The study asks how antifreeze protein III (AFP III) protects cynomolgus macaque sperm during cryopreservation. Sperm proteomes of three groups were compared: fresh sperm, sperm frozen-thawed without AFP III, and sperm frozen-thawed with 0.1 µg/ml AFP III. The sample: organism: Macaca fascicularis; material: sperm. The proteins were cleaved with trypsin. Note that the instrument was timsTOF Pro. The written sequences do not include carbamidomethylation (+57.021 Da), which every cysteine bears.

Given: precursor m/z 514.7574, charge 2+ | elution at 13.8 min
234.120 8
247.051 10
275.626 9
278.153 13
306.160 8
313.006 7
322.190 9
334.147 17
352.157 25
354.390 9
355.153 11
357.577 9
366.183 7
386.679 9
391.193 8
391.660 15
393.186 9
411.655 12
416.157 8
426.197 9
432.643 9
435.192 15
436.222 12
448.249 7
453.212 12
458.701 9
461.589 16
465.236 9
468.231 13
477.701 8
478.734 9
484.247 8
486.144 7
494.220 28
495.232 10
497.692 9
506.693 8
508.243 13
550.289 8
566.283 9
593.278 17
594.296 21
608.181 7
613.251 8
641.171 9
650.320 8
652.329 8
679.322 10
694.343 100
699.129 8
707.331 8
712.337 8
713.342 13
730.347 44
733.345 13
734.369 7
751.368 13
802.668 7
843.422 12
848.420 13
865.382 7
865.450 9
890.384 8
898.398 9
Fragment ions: 278.153 [y2] | 494.220 [y4] | 730.347 [y6] | 843.422 [y7] | 436.222 [b4] | 650.320 [b6] | 751.368 [b7] | 712.337 [y6-H2O] | 713.342 [y6-NH3] | 733.345 [b7-H2O] | 865.382 [b8-NH3]
Assignment: GQIHVDTMK, probability 0.98
Modifications: none
Elemental formula: C43H73N13O14S
Theoretical neutral mass: 1027.5121 Da
Mass error: -11.5 ppm
Explained intensity: 21%
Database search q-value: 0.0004
Residues the ladder does not order: G1-Q2, M8-K9